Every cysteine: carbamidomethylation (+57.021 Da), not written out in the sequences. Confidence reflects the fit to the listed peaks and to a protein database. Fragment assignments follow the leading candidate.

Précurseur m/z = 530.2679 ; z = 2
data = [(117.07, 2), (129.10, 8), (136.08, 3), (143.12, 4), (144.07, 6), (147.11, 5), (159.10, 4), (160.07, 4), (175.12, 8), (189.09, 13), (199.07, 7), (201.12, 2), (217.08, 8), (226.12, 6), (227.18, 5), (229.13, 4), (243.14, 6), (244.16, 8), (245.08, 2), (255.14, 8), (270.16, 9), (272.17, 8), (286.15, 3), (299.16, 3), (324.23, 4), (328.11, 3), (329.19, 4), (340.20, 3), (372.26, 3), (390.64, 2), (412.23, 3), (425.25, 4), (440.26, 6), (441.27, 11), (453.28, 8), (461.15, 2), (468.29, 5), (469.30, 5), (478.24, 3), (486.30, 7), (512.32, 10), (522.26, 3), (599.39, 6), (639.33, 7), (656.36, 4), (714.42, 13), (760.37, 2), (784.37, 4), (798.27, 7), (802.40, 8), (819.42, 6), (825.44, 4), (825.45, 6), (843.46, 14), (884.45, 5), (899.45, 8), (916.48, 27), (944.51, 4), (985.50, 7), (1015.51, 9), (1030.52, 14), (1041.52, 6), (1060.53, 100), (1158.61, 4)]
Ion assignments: [(129.10, "y1-H2O"), (147.11, "y1"), (189.09, "a2"), (199.07, "b2-H2O"), (217.08, "b2"), (244.16, "y2"), (328.11, "b3-H2O"), (372.26, "y3"), (461.15, "b4"), (468.29, "y4-H2O"), (486.30, "y4"), (599.39, "y5"), (714.42, "y6"), (825.44, "y7-H2O"), (843.46, "y7"), (944.51, "y8")]
Suggested sequence: DTEDINKPK
Probability: 99%
Intensity explained: 23% | Bond coverage: 8 of 8 | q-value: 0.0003 | Protein match: Nucleolar complex protein 3 homolog (Noc3l, Q8VI84) | Measured neutral mass: 1058.521 Da | Stretches of unproven order: none

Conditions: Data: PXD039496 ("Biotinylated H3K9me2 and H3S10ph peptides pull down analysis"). Sample source (organism): Mus musculus. The sample: strain: EGFP-SSC cell line; material: spermatogonial stem cell lysate; time: 48 h differentiation co-culture; extract: biotin-streptavidin peptide pull-down, on-bead digest. Digestion: trypsin. For these measurements the instrument was Orbitrap Fusion Lumos. These are deconvoluted peaks, so an ion of higher charge, the precursor included, can appear at its 1+ m/z.